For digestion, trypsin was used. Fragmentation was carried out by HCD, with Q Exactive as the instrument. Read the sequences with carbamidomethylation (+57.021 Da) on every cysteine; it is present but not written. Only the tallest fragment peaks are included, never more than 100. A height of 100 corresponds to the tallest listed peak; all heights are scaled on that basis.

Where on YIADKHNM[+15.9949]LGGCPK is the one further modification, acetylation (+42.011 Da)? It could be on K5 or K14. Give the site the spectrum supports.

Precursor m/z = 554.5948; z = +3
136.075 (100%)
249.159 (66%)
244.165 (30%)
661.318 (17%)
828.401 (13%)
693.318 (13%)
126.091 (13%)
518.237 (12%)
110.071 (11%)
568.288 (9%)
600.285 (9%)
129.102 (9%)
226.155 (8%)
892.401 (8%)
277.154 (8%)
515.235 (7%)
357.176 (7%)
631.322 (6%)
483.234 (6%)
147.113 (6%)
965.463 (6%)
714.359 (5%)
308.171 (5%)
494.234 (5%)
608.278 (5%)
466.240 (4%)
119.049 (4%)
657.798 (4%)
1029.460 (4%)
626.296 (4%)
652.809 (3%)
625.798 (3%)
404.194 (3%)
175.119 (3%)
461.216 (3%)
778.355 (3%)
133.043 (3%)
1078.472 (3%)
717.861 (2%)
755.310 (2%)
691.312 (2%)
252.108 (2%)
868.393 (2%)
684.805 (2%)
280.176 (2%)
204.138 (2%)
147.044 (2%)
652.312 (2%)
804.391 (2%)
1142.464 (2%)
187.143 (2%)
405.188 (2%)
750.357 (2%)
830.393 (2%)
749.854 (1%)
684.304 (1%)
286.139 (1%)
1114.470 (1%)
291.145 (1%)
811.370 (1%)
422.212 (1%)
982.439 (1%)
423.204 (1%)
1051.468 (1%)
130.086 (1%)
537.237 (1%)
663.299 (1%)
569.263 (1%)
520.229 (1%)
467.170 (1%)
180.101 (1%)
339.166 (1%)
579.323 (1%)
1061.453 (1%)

The modification is placed on K5, which gives YIADK[+42.0106]HNM[+15.9949]LGGCPK. It is K5, and not K14, that fits y2+ at 244.165, y5+ at 518.237 and y8+ at 892.401.

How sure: 0.90
Annotated peaks:
136.075,immonium Y
249.159,a2+
244.165,y2+
661.318,y12-CH4SO++
828.401,y8-CH4SO+
693.318,y12++
126.091,immonium K(ac)-NH3
518.237,y5+
110.071,immonium H
568.288,y10-CH4SO++
600.285,y10++
129.102,y1-H2O+
226.155,y2-H2O+
892.401,y8+
277.154,b2+
515.235,y9++
357.176,ADK[+42.0106] internal
631.322,y6+
483.234,y9-CH4SO++
147.113,y1+
965.463,y9-CH4SO+
714.359,y7-CH4SO+
308.171,K[+42.0106]H internal
494.234,ADK[+42.0106]H internal
657.798,y11++
1029.460,y9+
626.296,y11-CH4SO++ M+1
625.798,y11-CH4SO++
404.194,y3+
461.216,y4+
778.355,y7+
133.043,immonium C(cam)
717.861,y13-CH4SO++
252.108,HN internal
684.805,y12-NH3++
280.176,K[+42.0106]H-CO internal
750.357,y13++ M+1
749.854,y13++
286.139,DK[+42.0106] internal
422.212,K[+42.0106]HN internal
130.086,y1-NH3+
537.237,DK[+42.0106]HN internal